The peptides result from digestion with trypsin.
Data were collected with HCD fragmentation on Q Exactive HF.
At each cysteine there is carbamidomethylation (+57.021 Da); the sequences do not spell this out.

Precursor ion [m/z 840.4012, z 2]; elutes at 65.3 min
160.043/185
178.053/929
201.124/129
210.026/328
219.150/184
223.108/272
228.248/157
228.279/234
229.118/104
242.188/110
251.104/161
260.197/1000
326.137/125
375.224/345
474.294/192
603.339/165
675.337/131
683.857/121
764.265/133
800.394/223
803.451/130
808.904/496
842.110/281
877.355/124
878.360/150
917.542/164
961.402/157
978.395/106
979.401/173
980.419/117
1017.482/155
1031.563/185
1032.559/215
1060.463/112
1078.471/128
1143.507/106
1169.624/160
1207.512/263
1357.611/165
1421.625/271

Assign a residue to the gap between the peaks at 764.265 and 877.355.
A difference of 113.090 is observed; it matches leucine or isoleucine (L/I), residue mass 113.084.

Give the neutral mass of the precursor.
The expression (m/z − 1.00728) × 2 evaluates to 1678.788 Da.

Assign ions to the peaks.
260.197,y2
375.224,y3
474.294,y4
603.339,y5
803.451,y7
1031.563,y9
251.104,b2
764.265,b6
877.355,b7
978.395,b8
242.188,y2-H2O
223.108,a2
1032.559,y9 isotope

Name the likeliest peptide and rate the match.
SYM(+15.99)NHDLTVEVDLK (prob. 0.99)

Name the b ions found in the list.
b2, b6, b7 and b8.

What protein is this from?
Apolipophorins (LOC112453878, A0A6J1PMU0, Temnothorax curvispinosus), residues 2085 to 2098; the same sequence is also encoded elsewhere (other genes: 1).

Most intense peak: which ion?
The ion observed at m/z 260.197 is y2. It represents the last 2 residues (LK), charge 1+.

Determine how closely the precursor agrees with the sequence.
m/z (calc) = 840.4009; error = +0.4 ppm.